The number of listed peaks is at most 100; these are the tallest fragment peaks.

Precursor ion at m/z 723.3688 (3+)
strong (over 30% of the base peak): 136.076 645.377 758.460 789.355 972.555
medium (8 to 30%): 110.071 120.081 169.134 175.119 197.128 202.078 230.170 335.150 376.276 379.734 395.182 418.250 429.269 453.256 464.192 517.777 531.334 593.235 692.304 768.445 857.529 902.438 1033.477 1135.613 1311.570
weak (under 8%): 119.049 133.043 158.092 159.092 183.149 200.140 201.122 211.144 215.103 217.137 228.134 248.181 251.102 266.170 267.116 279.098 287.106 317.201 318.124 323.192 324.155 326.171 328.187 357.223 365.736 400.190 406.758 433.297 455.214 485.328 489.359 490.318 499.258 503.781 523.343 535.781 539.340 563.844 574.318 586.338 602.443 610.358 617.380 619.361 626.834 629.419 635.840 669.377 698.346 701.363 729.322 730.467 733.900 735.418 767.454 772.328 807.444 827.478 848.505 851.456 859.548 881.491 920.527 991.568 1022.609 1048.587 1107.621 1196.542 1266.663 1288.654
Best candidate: [TMT6plex]-STLNIVDYMLPVEEC[Carbamidomethyl]R, probability 99%
Modified residues: a TMT 6/10/11-plex tag on the N-terminus and carbamidomethylation on C15; Elemental formula: C91[13C]4H155N22[15N]O30S2; Precursor error: -0.5 ppm; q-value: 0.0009; Stretches of unproven order: none
Annotated peaks: 133.043 immonium C(cam) | 136.076 immonium Y | 158.092 y1-NH3+ | 169.134 internal-PV-CO | 175.119 y1+ | 183.149 internal-LP-CO | 197.128 internal-PV | 200.140 internal-LN-CO | 211.144 internal-LP | 215.103 internal-VD | 228.134 internal-LN | 230.170 intact tag | 251.102 internal-DY-CO | 279.098 internal-DY | 317.201 b1+ | 318.124 y2-NH3+ | 326.171 internal-PVE | 328.187 internal-IVD | 335.150 y2+ | 395.182 y6++ | 418.250 b2+ | 455.214 internal-PVEE | 464.192 y3+ | 531.334 b3+ | 593.235 y4+ | 617.380 a4+ | 645.377 b4+ | 692.304 y5+ | 730.467 a5+ | 758.460 b5+ | 772.328 y6-NH3+ | 789.355 y6+ | 857.529 b6+ | 902.438 y7+ | 972.555 b7+ | 1033.477 y8+ | 1107.621 a8+ | 1135.613 b8+ | 1196.542 y9+ | 1266.663 b9+ | 1311.570 y10+

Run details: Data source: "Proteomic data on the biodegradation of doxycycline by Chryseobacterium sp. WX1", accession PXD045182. The sample originates from Chryseobacterium sp. P567. Recorded for this sample: strain: WX1; material: cells; time: 24 h; medium: doxycycline degradation medium. Protein cleavage by trypsin. Instrument = Orbitrap Exploris 480; fragmentation = HCD.